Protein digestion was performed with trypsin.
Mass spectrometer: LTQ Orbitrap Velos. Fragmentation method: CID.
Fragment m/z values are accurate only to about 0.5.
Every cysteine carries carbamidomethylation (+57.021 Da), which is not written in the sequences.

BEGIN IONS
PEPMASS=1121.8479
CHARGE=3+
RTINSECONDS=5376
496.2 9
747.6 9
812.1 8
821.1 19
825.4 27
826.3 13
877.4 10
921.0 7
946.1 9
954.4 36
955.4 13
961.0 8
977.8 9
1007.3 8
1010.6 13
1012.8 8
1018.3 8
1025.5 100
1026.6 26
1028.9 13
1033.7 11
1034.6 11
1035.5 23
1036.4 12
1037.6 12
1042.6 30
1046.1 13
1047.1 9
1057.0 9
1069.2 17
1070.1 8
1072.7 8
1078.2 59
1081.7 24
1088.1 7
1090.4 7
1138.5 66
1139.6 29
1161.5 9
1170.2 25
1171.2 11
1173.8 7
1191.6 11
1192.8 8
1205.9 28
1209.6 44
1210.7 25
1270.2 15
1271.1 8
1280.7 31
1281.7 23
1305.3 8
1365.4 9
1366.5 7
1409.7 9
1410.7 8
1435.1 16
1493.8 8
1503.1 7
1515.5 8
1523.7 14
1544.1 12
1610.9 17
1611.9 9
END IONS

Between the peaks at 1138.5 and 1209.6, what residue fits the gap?
Here the gap is 71.1, a match for alanine (A) with its residue mass of 71.0.

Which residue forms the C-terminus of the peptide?
Arginine (R).

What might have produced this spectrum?
NYGPEAHEHPDFVM(+15.99)LSNEAAIAESLEYASR
Certainty: firm

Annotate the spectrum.
y4 496.2; y7 825.4; y8 954.4; y9 1025.5; y10 1138.5; y11 1209.6; y12 1280.7; y13 1409.7; y14 1523.7; y15 1610.9; y27++ 1515.5; y28++ 1544.1; b9 1035.5; b13 1493.8; b13++ 747.6; b14++ 821.1; b15++ 877.4; b16++ 921.0; b18++ 1042.6; b19++ 1078.2; b21++ 1170.2; b22++ 1205.9; b23++ 1270.2; y11-H2O 1191.6; b19-H2O++ 1069.2; y7 M+1 826.3; y8 M+1 955.4; y9 M+1 1026.6; b9 M+1 1036.4; y10 M+1 1139.6; y11-H2O M+1 1192.8; y11 M+1 1210.7; y12 M+1 1281.7; y13 M+1 1410.7; y15 M+1 1611.9

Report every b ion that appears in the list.
b9, b13, b14, b15, b16, b18, b19, b21, b22 and b23.